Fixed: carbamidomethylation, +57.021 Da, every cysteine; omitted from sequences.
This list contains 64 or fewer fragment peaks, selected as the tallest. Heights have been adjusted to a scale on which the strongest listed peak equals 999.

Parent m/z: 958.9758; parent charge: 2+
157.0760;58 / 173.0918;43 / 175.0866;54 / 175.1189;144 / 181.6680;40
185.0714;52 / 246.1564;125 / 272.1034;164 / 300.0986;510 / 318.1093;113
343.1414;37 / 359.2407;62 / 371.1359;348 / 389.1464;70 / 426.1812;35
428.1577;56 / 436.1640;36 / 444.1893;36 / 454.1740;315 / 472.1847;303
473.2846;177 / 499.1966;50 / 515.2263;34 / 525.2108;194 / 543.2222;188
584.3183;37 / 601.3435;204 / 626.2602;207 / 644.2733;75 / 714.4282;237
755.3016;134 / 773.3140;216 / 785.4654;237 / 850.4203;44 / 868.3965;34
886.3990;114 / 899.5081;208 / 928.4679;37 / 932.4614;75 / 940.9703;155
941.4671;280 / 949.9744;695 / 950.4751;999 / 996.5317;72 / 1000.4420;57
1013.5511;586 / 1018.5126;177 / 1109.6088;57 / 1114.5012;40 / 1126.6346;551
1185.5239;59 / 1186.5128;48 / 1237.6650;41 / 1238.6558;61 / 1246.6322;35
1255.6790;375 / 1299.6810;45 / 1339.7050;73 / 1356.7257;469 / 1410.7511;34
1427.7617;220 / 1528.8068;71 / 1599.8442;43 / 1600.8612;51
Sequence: W(ox)DATATELNNALQNLAR
Reliability: 75%
Fragment annotation: {"prec-H2O^2+ isotope": 950.4751, "prec-H2O^2+": 949.9744, "y9": 1013.5511, "y10": 1126.6346, "b2-H2O": 300.0986, "y12": 1356.7257, "y11": 1255.6790, "b3-H2O": 371.1359, "b4-H2O": 472.1847, "y7": 785.4654, "y6": 714.4282, "y13": 1427.7617, "b7-H2O": 773.3140, "y8": 899.5081, "y5": 601.3435, "b5-H2O": 543.2222, "y4": 473.2846, "y1": 175.1189, "y2": 246.1564, "b8-H2O": 886.3990, "b2": 318.1093, "b6-H2O": 644.2733, "y12-NH3": 1339.7050, "y9-NH3": 996.5317, "y14": 1528.8068, "b3": 389.1464, "y3": 359.2407, "y11-NH3": 1238.6558, "b11-H2O": 1185.5239, "b9-H2O": 1000.4420, "y10-NH3": 1109.6088, "a1": 175.0866, "y15 isotope": 1600.8612, "b11-NH3": 1186.5128, "y15": 1599.8442, "int(AT)": 173.0918, "y11-H2O": 1237.6650, "y5-NH3": 584.3183}

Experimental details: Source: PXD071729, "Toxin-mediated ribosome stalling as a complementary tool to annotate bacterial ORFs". This sample is of Mycobacterium tuberculosis H37Rv origin. Proteins were cut into peptides with trypsin. The peptides were measured on Orbitrap Eclipse.